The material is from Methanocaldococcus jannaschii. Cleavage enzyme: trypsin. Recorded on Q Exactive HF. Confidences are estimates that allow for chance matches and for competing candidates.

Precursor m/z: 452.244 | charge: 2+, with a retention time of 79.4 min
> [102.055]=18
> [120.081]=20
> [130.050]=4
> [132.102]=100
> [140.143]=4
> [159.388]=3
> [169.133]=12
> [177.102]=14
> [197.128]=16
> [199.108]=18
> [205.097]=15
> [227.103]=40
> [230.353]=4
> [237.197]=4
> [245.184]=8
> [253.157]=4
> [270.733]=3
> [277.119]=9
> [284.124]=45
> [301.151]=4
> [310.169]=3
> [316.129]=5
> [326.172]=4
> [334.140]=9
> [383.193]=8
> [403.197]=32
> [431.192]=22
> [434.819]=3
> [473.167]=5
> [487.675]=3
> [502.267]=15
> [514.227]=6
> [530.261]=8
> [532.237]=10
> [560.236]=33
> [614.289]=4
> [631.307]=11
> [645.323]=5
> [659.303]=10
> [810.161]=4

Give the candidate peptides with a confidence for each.
VPEGFEIL
Est. probability: 0.99

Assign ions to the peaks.
imm. E (102.055); imm. F (120.081); y1 (132.102); a2 (169.133); b2 (197.128); y2 (245.184); int PEG (284.124); int EGF-H2O (316.129); b3 (326.172); int EGF (334.140); b4 (383.193); int PEGF (431.192); a5 (502.267); b5 (530.261); int PEGFE (560.236); a6 (631.307); b6 (659.303)

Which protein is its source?
GMP synthase [glutamine-hydrolyzing] subunit A (guaAA, Q58970), residues 132 to 139.

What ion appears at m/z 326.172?
That's b3 at m/z 326.172, in other words the first 3 residues (VPE), charge 1+.

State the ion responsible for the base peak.
m/z 132.102 is labelled y1, which refers to the last residue (L), charge 1+.

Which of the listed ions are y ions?
y1 and y2.